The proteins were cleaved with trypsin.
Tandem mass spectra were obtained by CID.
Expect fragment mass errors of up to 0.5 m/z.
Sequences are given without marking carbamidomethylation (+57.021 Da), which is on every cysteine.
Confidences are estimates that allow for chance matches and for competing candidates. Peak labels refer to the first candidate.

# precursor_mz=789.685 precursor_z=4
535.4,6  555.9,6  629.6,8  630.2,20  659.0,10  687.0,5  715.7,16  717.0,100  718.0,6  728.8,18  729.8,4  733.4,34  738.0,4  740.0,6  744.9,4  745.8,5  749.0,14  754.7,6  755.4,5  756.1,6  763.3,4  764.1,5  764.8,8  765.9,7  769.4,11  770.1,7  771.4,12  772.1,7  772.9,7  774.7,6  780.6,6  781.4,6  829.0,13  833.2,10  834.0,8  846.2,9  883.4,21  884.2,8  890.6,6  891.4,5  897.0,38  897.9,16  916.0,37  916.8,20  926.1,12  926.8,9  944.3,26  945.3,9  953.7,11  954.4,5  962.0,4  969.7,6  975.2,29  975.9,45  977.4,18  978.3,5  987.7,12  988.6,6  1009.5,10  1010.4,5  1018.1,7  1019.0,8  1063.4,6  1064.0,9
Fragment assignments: 846.2 = y15²⁺ | 944.3 = y17²⁺ +PV | 987.7 = y18²⁺ +S | 659.0 = y18³⁺ | 897.0 = y25³⁺ | 916.0 = y26³⁺ +G | 953.7 = y27³⁺ +L | 977.4 = y28³⁺ +A | 733.4 = b15²⁺
Top candidate: IIALGPTGAQFLSPVIVEIPHFASHGRGDR (confidence 90%)
Modifications: none | Chemical formula: C144H227N41O39 | Monoisotopic mass: 3154.7040 Da | Cleavages seen: 7 of 29 | Observed mass: 3154.711 Da | Order taken from the database: P6-L12, P14-V15, I16-R30